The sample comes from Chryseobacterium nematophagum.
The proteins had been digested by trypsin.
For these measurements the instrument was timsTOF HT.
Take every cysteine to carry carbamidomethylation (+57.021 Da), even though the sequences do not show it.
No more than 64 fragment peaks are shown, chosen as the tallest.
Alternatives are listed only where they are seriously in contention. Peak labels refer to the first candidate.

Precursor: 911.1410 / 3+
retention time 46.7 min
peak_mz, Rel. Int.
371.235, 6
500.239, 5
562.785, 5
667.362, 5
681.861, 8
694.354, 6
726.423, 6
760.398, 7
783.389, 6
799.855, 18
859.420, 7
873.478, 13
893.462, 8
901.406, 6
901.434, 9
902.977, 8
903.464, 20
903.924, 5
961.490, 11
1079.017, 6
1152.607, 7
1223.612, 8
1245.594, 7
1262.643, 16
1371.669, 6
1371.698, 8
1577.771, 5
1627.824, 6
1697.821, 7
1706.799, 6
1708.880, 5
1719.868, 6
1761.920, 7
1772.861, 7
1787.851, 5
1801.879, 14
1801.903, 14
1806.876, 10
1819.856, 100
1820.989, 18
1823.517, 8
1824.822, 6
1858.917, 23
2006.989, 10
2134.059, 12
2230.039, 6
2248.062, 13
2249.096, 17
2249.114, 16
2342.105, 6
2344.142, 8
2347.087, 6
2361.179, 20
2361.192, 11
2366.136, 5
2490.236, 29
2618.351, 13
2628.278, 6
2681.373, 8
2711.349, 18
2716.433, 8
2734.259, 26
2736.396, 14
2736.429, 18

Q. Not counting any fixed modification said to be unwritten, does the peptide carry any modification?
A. No, none.

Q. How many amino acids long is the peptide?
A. The peptide is 23 residues long.

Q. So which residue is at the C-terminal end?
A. K = lysine.

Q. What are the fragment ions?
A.
961.490: y9
562.785: y10^2+
1223.612: y11
1858.917: y16
2134.059: y18
2248.062: y19
2361.179: y20
2490.236: y21
1245.594: y21^2+
2618.351: y22
371.235: b3
726.423: b6
873.478: b7
1262.643: b10
2230.039: y19-18
2344.142: y20-17

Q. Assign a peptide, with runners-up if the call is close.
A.
  IKELNQFPYEVFVYGKDQSGLEK | 99%

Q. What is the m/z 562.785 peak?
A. The peak at m/z 562.785 is assigned to y10^2+, which represents the last 10 residues (YGKDQSGLEK), charge 2+.

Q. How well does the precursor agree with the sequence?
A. Since the calculated m/z is 911.1374, the error works out to +3.9 ppm.

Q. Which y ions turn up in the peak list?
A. y9, y10, y11, y16, y18, y19, y20, y21 and y22.

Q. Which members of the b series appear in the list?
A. b3, b6, b7 and b10.